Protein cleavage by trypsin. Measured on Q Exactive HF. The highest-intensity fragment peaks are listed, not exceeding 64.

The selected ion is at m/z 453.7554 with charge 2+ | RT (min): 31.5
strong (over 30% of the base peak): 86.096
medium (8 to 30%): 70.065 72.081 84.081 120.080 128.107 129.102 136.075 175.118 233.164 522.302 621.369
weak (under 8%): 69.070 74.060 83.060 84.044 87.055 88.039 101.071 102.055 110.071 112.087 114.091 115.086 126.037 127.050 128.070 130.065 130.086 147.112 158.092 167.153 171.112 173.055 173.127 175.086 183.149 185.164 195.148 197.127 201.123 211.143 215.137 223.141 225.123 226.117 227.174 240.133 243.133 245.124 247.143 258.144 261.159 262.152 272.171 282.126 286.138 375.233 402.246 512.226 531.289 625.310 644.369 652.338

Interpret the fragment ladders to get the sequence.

Precursor: m/z 453.7554; charge: 2+; neutral mass: 905.496 Da.

y series from the C-terminal end, starting value H2O + H+ (19.018):
y1 175.118: +156.100 = R
y2 262.152: +87.034 = S
y3 375.233: +113.081 = L/I
y4 522.302: +147.069 = F
y5 621.369: +99.067 = V
Mass difference, last y ion to MH+: 285.13 = possibly E + R, or V + W

We read the b series from the N-terminus, starting from a proton (1.007):
b2 173.055: +172.048 = possibly D + G
b3 286.138: +113.083 = L/I

Combined: [172.048 Da]LVFLSR. These steps give only the mass of each gap. Leu and Ile weigh the same, so both are written L.

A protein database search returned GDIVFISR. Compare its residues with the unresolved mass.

The gap of 172.048 is GD, calculated 172.048.
Its calculated mass is 905.497 Da, and the precursor gives 905.496.

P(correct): 99%
Ions assigned: 86.10 is L/I immonium | 120.08 is F immonium | 72.08 is V immonium | 522.30 is y4 | 175.12 is y1 | 233.16 is internal FI-CO | 621.37 is y5 | 286.14 is b3 | 375.23 is y3 | 245.12 is y2-NH3 | 261.16 is internal FI | 158.09 is y1-NH3 | 88.04 is D immonium | 201.12 is internal IS | 247.14 is internal VF | 173.06 is b2 | 258.14 is a3 | 112.09 is R-NH3 immonium | 262.15 is y2 | 173.13 is internal IS-CO